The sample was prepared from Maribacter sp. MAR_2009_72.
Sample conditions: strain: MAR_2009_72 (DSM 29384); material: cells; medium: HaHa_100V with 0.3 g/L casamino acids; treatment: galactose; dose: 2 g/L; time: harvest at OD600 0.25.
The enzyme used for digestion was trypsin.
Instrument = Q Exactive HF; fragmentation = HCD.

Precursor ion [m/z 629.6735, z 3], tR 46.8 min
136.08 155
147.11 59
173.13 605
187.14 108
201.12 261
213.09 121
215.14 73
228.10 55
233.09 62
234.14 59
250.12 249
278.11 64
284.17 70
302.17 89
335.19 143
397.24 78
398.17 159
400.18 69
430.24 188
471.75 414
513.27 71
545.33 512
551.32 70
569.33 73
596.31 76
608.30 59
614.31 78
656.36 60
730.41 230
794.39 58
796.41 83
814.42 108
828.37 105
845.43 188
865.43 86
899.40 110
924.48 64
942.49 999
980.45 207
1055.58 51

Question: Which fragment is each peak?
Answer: 147.11 y1, 234.14 y2, 335.19 y3, 545.33 y5, 730.41 y7, 845.43 y8, 942.49 y9, 471.75 y9²⁺, 1055.58 y10, 201.12 b2, 302.17 b3, 924.48 y9-H2O, 397.24 b4-H2O, 569.33 b6-H2O, 656.36 b7-H2O, 814.42 b9-H2O, 173.13 a2, 187.14 internal TI-CO, 213.09 internal PD, 215.14 internal TI, 398.17 internal PDGQ, 608.30 internal PDGQPI

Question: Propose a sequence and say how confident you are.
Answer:
#1 TVTITASGTLPDGQPITSK (0.99)

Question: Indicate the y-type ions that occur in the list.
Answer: y1, y2, y3, y5, y7, y8, y9 and y10.

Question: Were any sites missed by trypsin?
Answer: No missed sites.

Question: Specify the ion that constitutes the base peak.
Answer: Ion: y9. m/z: 942.49. Corresponds to the last 9 residues (PDGQPITSK), charge 1+.

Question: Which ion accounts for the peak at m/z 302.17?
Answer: m/z 302.17, ion b3, the first 3 residues (TVT), charge 1+.